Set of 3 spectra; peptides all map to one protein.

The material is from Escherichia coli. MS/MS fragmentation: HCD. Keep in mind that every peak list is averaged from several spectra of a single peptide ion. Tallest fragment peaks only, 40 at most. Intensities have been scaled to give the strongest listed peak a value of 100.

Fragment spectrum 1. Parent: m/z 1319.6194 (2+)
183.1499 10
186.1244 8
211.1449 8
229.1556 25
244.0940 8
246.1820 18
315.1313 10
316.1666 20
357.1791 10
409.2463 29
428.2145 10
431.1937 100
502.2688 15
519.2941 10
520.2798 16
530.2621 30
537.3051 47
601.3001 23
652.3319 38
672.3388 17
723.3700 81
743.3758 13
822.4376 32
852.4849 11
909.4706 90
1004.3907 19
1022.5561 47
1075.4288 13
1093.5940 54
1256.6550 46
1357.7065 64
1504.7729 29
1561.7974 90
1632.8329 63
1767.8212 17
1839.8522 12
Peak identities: 246.18 y2 +VK, 409.25 y3 +Y, 537.31 y4 +Q, 652.33 y5 +D, 723.37 y6 +A, 822.44 y7 +V, 909.47 y8 +S, 1022.56 y9 +L, 1093.59 y10 +A, 1256.66 y11 +Y, 1357.71 y12 +T, 1504.77 y13 +F, 1561.80 y14 +G, 1632.83 y15 +A, 229.16 y2-17, 519.29 y4-18, 520.28 y4-17, 244.09 int. DQ, 315.13 int. ADQ, 316.17 int. PAF, 357.18 int. DVAA, 431.19 int. PAFD, 530.26 int. PAFDV, 601.30 int. PAFDVA
Sequence: GCPAFDVAAACAGFTYALSVADQYVK
Confidence: 99%

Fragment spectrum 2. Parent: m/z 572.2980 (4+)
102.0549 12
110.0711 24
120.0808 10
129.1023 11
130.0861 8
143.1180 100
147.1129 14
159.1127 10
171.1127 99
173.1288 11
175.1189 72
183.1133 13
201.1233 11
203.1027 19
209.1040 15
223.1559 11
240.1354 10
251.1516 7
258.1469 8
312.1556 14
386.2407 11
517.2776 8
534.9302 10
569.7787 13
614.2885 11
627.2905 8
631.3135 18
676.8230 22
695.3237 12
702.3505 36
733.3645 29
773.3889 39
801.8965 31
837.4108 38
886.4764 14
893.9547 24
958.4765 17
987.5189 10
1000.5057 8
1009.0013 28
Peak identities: 175.12 y1 +R, 517.28 y4 +NLD, 631.31 y5 +N, 702.35 y6 +A, 773.39 y7 +A, 886.48 y8 +L, 987.52 y9 +T, 627.29 y11(2+) +D[Cation:Na]E, 676.82 y12(2+) +V, 733.36 y13(2+) +I, 801.90 y14(2+) +H, 534.93 y14(3+), 837.41 y15(2+) +A, 893.95 y16(2+) +L, 958.48 y17(2+) +E, 1009.00 y18(2+) +T, 171.11 b2 +VA, 614.29 y5-17, 143.12 a2, 173.13 int. VT-28, 183.11 int. VT-18, 201.12 int. VT, 209.10 int. AH, 223.16 int. HI-28, 251.15 int. HI, 102.05 immonium E, 110.07 immonium H
Sequence: VAVTELAHIVDETLAANNLDR with a sodium ion in place of a proton (+21.982 Da) (unlocalised)
Confidence: 99%

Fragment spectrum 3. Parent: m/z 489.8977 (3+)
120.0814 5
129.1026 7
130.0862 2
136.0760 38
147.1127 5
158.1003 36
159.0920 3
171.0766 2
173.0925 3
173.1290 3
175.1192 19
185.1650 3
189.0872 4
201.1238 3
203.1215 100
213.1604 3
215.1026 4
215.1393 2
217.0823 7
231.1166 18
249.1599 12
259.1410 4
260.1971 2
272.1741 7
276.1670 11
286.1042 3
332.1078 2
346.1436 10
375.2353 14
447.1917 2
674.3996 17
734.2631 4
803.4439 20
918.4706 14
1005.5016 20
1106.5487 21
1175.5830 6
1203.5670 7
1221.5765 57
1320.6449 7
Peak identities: 175.12 y1 +R, 276.17 y2 +T, 375.24 y3 +V, 674.40 y5 +WI, 803.44 y6 +E, 918.47 y7 +D, 1005.50 y8 +S, 1106.55 y9 +T, 1221.58 y10 +D, 1320.64 y11 +V, 259.14 y2-17, 1203.57 y10-18, 171.08 int. TS-18, 173.13 int. VT-28, 185.17 int. IV-28, 189.09 int. TS, 201.12 int. VT, 213.16 int. IV, 215.10 int. VD, 217.08 int. DT, 332.11 int. SDE, 159.09 immonium W
Sequence: M[Oxidation]VDTSDEWIVTR
Confidence: 99%

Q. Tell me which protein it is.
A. Beta-ketoacyl-[acyl-carrier-protein] synthase III (fabH, P0A6R0).

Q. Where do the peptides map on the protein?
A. MVDTSDEWIVTR (25-36), GCPAFDVAAACAGFTYALSVADQYVK (102-127), VAVTELAHIVDETLAANNLDR (215-235).

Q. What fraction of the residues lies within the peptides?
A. They cover 59 of 317 residues (19%).